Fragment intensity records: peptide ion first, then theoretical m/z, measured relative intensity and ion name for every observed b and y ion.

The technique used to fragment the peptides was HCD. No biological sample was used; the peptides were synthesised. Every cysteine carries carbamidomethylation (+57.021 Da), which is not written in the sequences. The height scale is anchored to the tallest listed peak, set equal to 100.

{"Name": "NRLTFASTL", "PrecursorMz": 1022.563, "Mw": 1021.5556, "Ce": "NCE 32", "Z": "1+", "data": [[271.151, 100, "b2"], [384.235, 23, "b3"], [485.283, 29, "b4"], [538.287, 25, "y5"], [632.352, 37, "b5"], [639.335, 21, "y6"], [703.389, 31, "b6"], [790.421, 39, "b7"], [891.468, 70, "b8"], [908.520, 26, "y8"]]}

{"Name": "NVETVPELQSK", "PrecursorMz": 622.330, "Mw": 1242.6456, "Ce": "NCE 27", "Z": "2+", "data": [[147.113, 17, "y1"], [214.119, 48, "b2"], [234.145, 4, "y2"], [343.161, 17, "b3"], [351.195, 5, "y6^2+"], [362.203, 7, "y3"], [444.209, 11, "b4"], [475.287, 5, "y4"], [604.330, 10, "y5"], [701.383, 100, "y6"], [800.451, 22, "y7"], [901.499, 28, "y8"], [1030.542, 66, "y9"]]}

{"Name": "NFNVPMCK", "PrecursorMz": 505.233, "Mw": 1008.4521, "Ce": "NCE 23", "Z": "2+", "data": [[147.113, 7, "y1"], [262.119, 50, "b2"], [307.143, 6, "y2"], [376.162, 21, "b3"], [438.184, 3, "y3"], [448.212, 11, "y7^2+"], [475.230, 24, "b4"], [535.237, 100, "y4"], [634.305, 23, "y5"], [748.348, 82, "y6"], [863.354, 2, "b7"], [895.416, 3, "y7"]]}

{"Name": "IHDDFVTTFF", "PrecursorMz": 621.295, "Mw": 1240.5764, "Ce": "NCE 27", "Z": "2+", "data": [[166.086, 68, "y1"], [251.150, 10, "b2"], [313.155, 100, "y2"], [314.640, 1, "b5^2+"], [364.174, 12, "b6^2+"], [366.177, 4, "b3"], [414.202, 7, "y3"], [414.698, 4, "b7^2+"], [465.222, 2, "b8^2+"], [481.204, 7, "b4"], [628.273, 44, "b5"], [727.341, 69, "b6"], [828.389, 22, "b7"], [876.414, 1, "y7"], [929.436, 54, "b8"], [1076.505, 16, "b9"]]}

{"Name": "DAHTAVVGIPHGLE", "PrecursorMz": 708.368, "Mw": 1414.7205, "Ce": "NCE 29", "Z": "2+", "data": [[148.060, 8, "y1"], [187.071, 2, "b2"], [261.145, 9, "y2"], [318.166, 1, "y3"], [324.130, 42, "b3"], [425.178, 26, "b4"], [432.732, 1, "b9^2+"], [455.225, 12, "y4"], [481.259, 1, "b10^2+"], [496.215, 28, "b5"], [549.788, 15, "b11^2+"], [552.278, 100, "y5"], [578.299, 44, "b12^2+"], [595.283, 36, "b6"], [615.336, 35, "y12^2+"], [634.841, 22, "b13^2+"], [650.854, 14, "y13^2+"], [665.362, 4, "y6"], [694.352, 19, "b7"], [722.383, 21, "y7"], [751.373, 23, "b8"], [821.452, 20, "y8"], [864.457, 24, "b9"], [920.520, 13, "y9"], [961.510, 2, "b10"], [991.557, 15, "y10"], [1092.605, 14, "y11"]]}

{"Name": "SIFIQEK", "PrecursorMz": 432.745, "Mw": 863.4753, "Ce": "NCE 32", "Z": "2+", "data": [[147.113, 8, "y1"], [201.123, 26, "b2"], [276.155, 12, "y2"], [332.687, 5, "y5^2+"], [348.192, 4, "b3"], [404.214, 20, "y3"], [517.298, 22, "y4"], [664.366, 100, "y5"]]}

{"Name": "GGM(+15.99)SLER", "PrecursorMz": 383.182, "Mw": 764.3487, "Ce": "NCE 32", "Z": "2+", "data": [[115.050, 15, "b2"], [175.119, 44, "y1"], [262.086, 10, "b3"], [304.162, 32, "y2"], [417.246, 29, "y3"], [504.278, 100, "y4"], [651.313, 5, "y5"]]}

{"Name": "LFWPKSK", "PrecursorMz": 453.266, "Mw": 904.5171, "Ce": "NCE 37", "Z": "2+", "data": [[147.113, 17, "y1"], [234.145, 35, "y2"], [261.160, 13, "b2"], [362.240, 24, "y3"], [459.293, 100, "y4"], [645.372, 29, "y5"]]}